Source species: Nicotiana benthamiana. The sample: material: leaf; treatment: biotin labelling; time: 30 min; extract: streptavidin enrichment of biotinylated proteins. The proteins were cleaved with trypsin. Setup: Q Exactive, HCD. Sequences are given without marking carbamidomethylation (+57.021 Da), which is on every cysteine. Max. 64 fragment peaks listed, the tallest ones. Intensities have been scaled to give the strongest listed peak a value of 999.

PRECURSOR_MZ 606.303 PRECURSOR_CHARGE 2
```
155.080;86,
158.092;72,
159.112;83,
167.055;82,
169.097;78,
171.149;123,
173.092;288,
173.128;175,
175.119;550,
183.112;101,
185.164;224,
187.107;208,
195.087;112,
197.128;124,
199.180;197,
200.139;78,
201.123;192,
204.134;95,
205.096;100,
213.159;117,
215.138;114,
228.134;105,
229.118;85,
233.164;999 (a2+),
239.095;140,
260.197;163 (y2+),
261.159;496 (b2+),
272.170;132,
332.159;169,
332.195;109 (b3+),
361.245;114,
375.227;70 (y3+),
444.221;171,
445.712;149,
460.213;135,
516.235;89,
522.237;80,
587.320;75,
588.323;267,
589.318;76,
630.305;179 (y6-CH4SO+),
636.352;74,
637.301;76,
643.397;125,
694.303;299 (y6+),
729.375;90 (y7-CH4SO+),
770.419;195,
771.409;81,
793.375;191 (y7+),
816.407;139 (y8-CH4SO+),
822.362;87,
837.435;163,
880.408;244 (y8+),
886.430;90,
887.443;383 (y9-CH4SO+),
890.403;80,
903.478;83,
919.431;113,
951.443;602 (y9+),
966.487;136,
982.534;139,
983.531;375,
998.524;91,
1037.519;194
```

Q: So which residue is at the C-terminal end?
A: K (lysine).

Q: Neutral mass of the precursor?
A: It comes to 1210.591 Da, via (m/z − 1.00728) × 2.

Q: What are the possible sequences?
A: FLASVGM(ox)DDLK
Est. probability: 99%
Other contenders: none in contention

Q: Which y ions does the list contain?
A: y2, y3, y6, y7, y8 and y9.